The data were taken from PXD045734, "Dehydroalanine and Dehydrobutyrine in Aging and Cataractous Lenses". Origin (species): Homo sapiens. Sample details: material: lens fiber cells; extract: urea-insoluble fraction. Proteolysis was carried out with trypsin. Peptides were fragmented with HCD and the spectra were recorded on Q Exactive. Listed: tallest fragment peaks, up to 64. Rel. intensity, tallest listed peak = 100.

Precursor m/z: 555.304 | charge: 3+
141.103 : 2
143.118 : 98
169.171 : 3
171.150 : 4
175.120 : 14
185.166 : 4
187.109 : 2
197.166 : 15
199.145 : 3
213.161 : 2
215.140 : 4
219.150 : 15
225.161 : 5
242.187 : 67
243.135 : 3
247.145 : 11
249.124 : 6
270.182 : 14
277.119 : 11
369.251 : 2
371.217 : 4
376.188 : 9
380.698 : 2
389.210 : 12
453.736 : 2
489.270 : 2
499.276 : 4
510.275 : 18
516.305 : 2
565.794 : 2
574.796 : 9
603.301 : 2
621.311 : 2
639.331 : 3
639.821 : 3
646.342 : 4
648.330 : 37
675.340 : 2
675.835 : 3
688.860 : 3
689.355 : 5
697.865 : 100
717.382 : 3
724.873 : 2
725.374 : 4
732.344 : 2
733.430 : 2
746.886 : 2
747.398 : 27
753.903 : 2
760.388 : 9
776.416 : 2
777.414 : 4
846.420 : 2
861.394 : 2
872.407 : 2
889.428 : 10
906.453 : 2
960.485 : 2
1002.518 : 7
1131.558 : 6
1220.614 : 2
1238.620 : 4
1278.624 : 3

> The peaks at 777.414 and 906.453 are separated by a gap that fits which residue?
With a residue mass of 129.043, glutamate (E) matches the gap of 129.039.

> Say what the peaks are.
- y1 +R, 175.120
- y4 +QGR, 516.305
- y6 +NF, 777.414
- y6²⁺, 389.210
- y7 +E, 906.453
- y7²⁺, 453.736
- y8²⁺ +L, 510.275
- y9²⁺ +E, 574.796
- y10²⁺ +F, 648.330
- y11²⁺ +V, 697.865
- y12²⁺ +V, 747.398
- b2 +[Carbamidomethyl]-LV, 270.182
- b3 +V, 369.251
- y3-NH3, 371.217
- y4-NH3, 499.276
- y5-NH3, 646.342
- y6-NH3, 760.388
- y6-NH3²⁺, 380.698
- y7-NH3, 889.428
- y8-NH3, 1002.518
- y9-H2O²⁺, 565.794
- y10-NH3, 1278.624
- y10-H2O²⁺, 639.331
- y10-NH3²⁺, 639.821
- y11-H2O²⁺, 688.860
- y11-NH3²⁺, 689.355
- a1, 143.118
- a2, 242.187
- internal-VV-CO, 171.150
- internal-VV, 199.145
- internal-EL-CO, 215.140
- internal-VF-CO, 219.150
- internal-EL, 243.135
- internal-VF, 247.145
- internal-FE-CO, 249.124
- internal-FE, 277.119
- internal-VFE, 376.188
- internal-VFEL, 489.270

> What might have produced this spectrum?
[Carbamidomethyl]-LVVFELENFQGRR 0.85

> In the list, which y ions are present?
y1, y4, y6, y7, y8, y9, y10, y11 and y12.